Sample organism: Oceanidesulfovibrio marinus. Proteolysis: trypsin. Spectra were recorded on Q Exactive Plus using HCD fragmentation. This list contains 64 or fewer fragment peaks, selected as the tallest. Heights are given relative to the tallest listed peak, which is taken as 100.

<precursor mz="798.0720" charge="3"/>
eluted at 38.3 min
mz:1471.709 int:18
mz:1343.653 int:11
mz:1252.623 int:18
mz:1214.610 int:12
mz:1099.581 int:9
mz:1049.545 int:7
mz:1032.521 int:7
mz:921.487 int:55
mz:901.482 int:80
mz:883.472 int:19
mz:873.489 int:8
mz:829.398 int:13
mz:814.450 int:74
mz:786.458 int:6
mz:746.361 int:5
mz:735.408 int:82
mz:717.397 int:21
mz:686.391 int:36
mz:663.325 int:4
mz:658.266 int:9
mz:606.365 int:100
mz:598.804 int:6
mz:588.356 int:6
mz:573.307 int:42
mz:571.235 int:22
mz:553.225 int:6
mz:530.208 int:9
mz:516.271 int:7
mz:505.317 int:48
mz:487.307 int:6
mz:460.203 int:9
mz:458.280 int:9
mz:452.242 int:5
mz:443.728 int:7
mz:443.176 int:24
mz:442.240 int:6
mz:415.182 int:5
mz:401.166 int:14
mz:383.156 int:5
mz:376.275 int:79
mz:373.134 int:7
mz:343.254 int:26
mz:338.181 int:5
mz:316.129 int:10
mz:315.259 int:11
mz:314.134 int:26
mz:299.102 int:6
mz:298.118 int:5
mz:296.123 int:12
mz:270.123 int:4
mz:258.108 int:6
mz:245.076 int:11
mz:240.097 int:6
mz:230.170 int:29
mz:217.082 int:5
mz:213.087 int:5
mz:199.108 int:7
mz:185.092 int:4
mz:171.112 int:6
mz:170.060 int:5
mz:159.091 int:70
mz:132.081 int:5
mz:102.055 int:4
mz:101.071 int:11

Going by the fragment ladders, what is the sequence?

The neutral mass is 2391.194 Da for the 3+ precursor at m/z 798.0720.

Starting from water plus a proton (19.018), the y series reads from the C-terminus:
y1 376.275: +357.257 = K(+229.16)
y2 505.317: +129.042 = E
y3 606.365: +101.048 = T
y4 735.408: +129.043 = E
y5 921.487: +186.079 = W
y6 1049.545: +128.058 = Q
Step from the last y ion to MH+: 1342.66 = residues not identified by this step

b fragments, read from the N-terminus, starting with one proton (1.007):
b1 343.254: +342.247 = L/I with the terminal +229.16
b2 458.280: +115.026 = D
b3 573.307: +115.027 = D
b4 686.391: +113.084 = L/I
b5 814.450: +128.059 = Q
b6 901.482: +87.032 = S
b8 1099.581: +198.099 = a gap that fits P + T (order open)
b9 1214.610: +115.029 = D
b10 1343.653: +129.043 = E
b11 1471.709: +128.056 = Q

These steps get as far as [TMT6plex]-LDDLQS{198.099}DEQWETEK[TMT6plex], leaving the gaps open. L stands for leucine or isoleucine, which have the same mass.

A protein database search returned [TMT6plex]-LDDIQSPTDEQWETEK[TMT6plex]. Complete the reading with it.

198.099 Da is PT, whose residues add up to 198.100.
Whole peptide: calculated 2391.185 Da, measured 2391.194.

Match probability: 99%
Fragment matches: imm(Q) = 101.07, imm(E) = 102.06, imm(W) = 159.09, internal PT-CO = 171.11, internal SP = 185.09, internal PT = 199.11, internal TD = 217.08, intact tag = 230.17, internal EQ-H2O = 240.10, internal DE = 245.08, internal EQ = 258.11, internal PTD-H2O = 296.12, internal WE-H2O = 298.12, internal PTD = 314.13, a1 = 315.26, internal WE = 316.13, b1 = 343.25, internal DEQ = 373.13, y1 = 376.28, internal SPTD = 401.17, internal PTDE = 443.18, y5-H2O++ = 452.24, b2 = 458.28, y2-H2O = 487.31, y2 = 505.32, y6-H2O++ = 516.27, internal PTDEQ = 571.24, b3 = 573.31, y3-H2O = 588.36, y3 = 606.37, b4 = 686.39, y4-H2O = 717.40, y4 = 735.41, y10++ = 746.36, a5 = 786.46, b5 = 814.45, a6 = 873.49, b6-H2O = 883.47, b6 = 901.48, y5 = 921.49, y6-NH3 = 1032.52, y6 = 1049.55, b8 = 1099.58, b9 = 1214.61, b10 = 1343.65, b11 = 1471.71